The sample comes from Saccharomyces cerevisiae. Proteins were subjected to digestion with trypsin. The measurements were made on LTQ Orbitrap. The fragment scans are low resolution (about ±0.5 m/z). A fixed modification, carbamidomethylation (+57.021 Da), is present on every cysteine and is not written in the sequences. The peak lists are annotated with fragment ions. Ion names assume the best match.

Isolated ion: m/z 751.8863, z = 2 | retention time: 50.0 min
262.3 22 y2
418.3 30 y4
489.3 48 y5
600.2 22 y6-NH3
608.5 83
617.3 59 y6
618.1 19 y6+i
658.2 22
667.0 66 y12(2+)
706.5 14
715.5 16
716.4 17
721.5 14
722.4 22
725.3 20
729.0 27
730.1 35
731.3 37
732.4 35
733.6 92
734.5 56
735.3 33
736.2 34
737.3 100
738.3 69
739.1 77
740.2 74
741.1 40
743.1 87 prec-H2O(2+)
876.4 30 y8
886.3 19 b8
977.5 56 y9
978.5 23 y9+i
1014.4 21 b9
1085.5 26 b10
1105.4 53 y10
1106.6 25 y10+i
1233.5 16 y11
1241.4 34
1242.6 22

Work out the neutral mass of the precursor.
Computed: 1501.758 Da. Method: (m/z − 1.00728) × 2.

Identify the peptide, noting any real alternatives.
VAVQQTQMQAGVDK
Est. probability: 0.99

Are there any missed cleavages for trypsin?
No.